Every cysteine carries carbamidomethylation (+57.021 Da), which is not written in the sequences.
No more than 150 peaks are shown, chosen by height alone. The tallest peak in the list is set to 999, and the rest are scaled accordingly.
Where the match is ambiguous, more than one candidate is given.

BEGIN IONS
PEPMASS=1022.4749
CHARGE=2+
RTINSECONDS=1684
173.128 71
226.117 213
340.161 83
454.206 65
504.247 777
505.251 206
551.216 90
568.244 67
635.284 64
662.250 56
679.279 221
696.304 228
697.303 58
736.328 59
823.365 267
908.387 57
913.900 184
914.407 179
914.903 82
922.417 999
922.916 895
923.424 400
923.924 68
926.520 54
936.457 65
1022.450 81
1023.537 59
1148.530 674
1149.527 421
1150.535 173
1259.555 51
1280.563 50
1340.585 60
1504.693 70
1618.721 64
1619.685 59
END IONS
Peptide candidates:
1) SIPQNNNQPDISTMPMEK (confidence 99%)
Molecular formula: C84H138N24O31S2
Mass error: -2.4 ppm
Share of listed intensity explained: 89%
Cleavages seen: 9 of 17
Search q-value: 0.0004
Protein match: Uncharacterized protein (NEZAVI_LOCUS11039, A0A9P0MP64)
Position in protein: 328-345
Matched peaks: 173.13 (a2) | 226.12 (int(PQ)) | 340.16 (int(PQN)) | 454.21 (int(PQNN)) | 504.25 (y4) | 505.25 (y4 M+1) | 568.24 (int(PQNNN)) | 635.28 (y5) | 696.30 (int(PQNNNQ)) | 697.30 (int(PQNNNQ) M+1) | 736.33 (y6) | 823.37 (y7) | 913.90 (y16-NH3^2) | 914.41 (y16-NH3^2 M+1) | 914.90 (y16-NH3^2 M+2) | 922.42 (y16^2) | 922.92 (y16^2 M+1) | 923.42 (y16^2 M+2) | 923.92 (y16^2 M+3) | 936.46 (y8) | 1148.53 (y10) | 1149.53 (y10 M+1) | 1150.54 (y10 M+2) | 1259.56 (y11-NH3) | 1504.69 (y13) | 1618.72 (y14)

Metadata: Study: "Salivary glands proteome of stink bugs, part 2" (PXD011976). This one is from Nezara viridula. Recorded for this sample: material: salivary glands; sex and stage: mature female; extract: soluble protein extract, trypsin digest. Peptides were generated by digestion with trypsin. MS/MS acquired on Q Exactive Plus.